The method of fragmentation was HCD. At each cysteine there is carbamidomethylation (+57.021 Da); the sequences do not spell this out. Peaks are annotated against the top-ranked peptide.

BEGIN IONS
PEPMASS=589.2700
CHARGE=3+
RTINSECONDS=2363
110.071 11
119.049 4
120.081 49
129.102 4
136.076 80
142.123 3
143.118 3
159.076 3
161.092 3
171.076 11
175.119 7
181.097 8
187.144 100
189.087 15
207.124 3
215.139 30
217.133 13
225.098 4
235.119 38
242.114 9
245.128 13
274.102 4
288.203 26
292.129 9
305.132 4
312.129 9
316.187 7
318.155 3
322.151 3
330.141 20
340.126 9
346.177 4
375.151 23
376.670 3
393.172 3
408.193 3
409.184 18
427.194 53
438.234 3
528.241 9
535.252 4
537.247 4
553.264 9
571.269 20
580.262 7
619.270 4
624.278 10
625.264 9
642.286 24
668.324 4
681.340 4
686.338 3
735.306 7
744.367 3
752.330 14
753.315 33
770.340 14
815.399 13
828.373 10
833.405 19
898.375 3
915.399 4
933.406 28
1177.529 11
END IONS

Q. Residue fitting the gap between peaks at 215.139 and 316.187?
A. Here the gap is 101.048, a match for threonine (T) with its residue mass of 101.048.

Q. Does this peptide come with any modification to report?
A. Negative.

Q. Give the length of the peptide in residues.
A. 16 residues long.

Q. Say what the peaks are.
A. 330.141 -> y(3) +HSS, 427.194 -> y(4) +P, 528.241 -> y(5) +T, 642.286 -> y(6) +N, 770.340 -> y(7) +Q, 933.406 -> y(8) +Y, 1177.529 -> y(10) +PF, 215.139 -> b(2) +TL, 316.187 -> b(3) +T, 686.338 -> b(7), 833.405 -> b(8) +F, 312.129 -> y(3)-H2O, 409.184 -> y(4)-H2O, 624.278 -> y(6)-H2O, 625.264 -> y(6)-NH3, 752.330 -> y(7)-H2O, 753.315 -> y(7)-NH3, 376.670 -> y(7)-H2O^2, 915.399 -> y(8)-H2O, 580.262 -> y(10)-H2O^2, 571.269 -> b(6)-H2O, 668.324 -> b(7)-H2O, 815.399 -> b(8)-H2O, 187.144 -> a(2), 159.076 -> internal SA, 161.092 -> internal TS-CO, 171.076 -> internal TS-H2O, 189.087 -> internal TS, 207.124 -> internal PH-CO, 217.133 -> internal PF-CO, 225.098 -> internal HS, 235.119 -> internal PH, 245.128 -> internal PF, 274.102 -> internal SAD, 292.129 -> internal YQ, 322.151 -> internal PHS, 375.151 -> internal TSAD, 408.193 -> internal PFY, 110.071 -> imm H, 120.081 -> imm F, 136.076 -> imm Y

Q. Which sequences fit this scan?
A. TLTSADPFYQNTPHSS (good)

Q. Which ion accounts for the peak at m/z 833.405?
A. That peak, m/z 833.405, is b(8): the first 8 residues (TLTSADPF), charge 1+.

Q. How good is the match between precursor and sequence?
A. The calculated m/z is 589.2724, so the error is -4.1 ppm.

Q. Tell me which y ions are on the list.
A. y3, y4, y5, y6, y7, y8 and y10.